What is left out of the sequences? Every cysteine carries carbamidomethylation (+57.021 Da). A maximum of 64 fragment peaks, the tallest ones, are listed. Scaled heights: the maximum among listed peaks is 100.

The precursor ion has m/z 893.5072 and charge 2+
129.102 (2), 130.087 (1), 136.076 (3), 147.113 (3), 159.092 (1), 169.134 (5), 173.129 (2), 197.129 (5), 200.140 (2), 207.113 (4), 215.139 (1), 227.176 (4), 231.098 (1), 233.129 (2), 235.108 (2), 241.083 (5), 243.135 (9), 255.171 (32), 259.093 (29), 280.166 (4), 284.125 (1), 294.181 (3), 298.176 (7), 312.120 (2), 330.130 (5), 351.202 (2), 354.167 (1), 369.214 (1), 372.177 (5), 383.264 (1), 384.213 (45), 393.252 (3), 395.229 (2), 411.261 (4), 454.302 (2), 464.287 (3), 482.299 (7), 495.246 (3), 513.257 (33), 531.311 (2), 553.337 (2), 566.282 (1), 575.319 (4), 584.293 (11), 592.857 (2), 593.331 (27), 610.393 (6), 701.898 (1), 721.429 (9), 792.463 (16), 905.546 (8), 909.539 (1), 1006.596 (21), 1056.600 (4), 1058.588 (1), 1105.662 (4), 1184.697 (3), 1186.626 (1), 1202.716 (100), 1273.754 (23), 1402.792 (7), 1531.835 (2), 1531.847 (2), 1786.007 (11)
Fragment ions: 147.113 is y1 +K, 294.181 is y2 +F, 395.229 is y3 +T, 593.331 is y5 +PT, 721.429 is y6 +K, 792.463 is y7 +A, 905.546 is y8 +I, 1006.596 is y9 +T, 1105.662 is y10 +V, 553.337 is y10^2, 1202.716 is y11 +P, 1273.754 is y12 +A, 1402.792 is y13 +E, 701.898 is y13^2, 1531.835 is y14 +E, 255.171 is b2 +(fo)-II, 384.213 is b3 +E, 513.257 is b4 +E, 584.293 is b5 +A, 129.102 is y1-18, 130.087 is y1-17, 575.319 is y5-18, 1184.697 is y11-18, 592.857 is y11-18^2, 495.246 is b4-18, 566.282 is b5-18, 227.176 is a2, 1786.007 is precursor, 169.134 is internal PV-28, 197.129 is internal PV, 200.140 is internal AK, 215.139 is internal TI, 231.098 is internal EE-28, 241.083 is internal EE-18, 243.135 is internal IE, 259.093 is internal EE, 280.166 is internal PVT-18, 298.176 is internal PVT, 312.120 is internal EEA-18, 330.130 is internal EEA, 354.167 is internal IEE-18, 369.214 is internal APVT, 372.177 is internal IEE, 411.261 is internal PVTI, 482.299 is internal PVTIA, 610.393 is internal PVTIAK
Ranking:
1. (fo)-IIEEAPVTIAKPTTFK, 85%
Mods: formylation on the N-terminus
Theoretical neutral mass: 1784.9924 Da
Mass error: +4.2 ppm
Matched intensity: 93%
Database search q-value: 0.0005
Source protein: Biotin carboxylase (SMACR_09567, A0A8S8ZG96)
Position in protein: 320-335
Organism: Sordaria macrospora
Measured neutral mass: 1785.000 Da

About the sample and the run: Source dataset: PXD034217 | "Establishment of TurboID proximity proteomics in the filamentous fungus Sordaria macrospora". Sample from Sordaria macrospora. Conditions of this sample: material: mycelium; medium: Sordaria Westergaard's medium with 50 nM biotin and 40 mg/L arginine; time: 4 days growth; treatment: biotin boost 10 µM, 30 min; extract: biotin affinity purification (Strep-Tactin). The protease here was trypsin. Which instrument? Q Exactive HF. Multiply charged fragments may be listed at their singly charged m/z, since the data were charge-deconvoluted.